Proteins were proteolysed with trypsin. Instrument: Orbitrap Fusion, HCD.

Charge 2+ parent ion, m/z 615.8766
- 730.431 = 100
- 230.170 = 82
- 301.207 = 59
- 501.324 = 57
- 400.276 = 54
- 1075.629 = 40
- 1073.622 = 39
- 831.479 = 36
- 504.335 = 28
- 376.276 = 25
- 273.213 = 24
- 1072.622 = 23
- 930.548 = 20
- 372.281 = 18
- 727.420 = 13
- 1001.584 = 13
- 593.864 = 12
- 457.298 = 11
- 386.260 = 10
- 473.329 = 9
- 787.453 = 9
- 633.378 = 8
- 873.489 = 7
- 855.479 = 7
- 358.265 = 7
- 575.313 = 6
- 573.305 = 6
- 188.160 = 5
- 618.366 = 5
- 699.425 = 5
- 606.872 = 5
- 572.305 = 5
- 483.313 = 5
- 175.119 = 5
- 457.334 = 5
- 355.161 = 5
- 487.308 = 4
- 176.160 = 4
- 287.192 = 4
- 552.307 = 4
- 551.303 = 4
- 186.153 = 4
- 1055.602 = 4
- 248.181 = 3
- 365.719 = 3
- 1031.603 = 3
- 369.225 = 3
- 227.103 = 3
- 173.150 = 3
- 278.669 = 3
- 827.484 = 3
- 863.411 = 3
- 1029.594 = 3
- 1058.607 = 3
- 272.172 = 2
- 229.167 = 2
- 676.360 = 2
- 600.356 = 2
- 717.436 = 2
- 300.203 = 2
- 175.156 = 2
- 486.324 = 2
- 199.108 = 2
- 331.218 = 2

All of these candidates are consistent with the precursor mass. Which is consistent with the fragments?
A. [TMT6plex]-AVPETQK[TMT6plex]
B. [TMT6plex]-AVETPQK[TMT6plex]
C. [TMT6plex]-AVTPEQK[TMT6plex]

C, that is, [TMT6plex]-AVTPEQK[TMT6plex]. b and y ions matched: 8 for A, 8 for B and 12 for C.

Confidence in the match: very high
Assignments:
- internal-TP, 199.11
- internal-PE, 227.10
- tag ion, 230.17
- a1, 273.21
- b1, 301.21
- internal-PEQ, 355.16
- y1-18, 358.27
- y4^2, 365.72
- a2, 372.28
- y1, 376.28
- b2, 400.28
- a3, 473.33
- b3-18, 483.31
- y2-18, 486.32
- y2-17, 487.31
- b3, 501.32
- y2, 504.34
- precursor-18^2, 606.87
- y3, 633.38
- a5, 699.43
- b5, 727.42
- y4, 730.43
- a6, 827.48
- y5, 831.48
- b6, 855.48
- y6, 930.55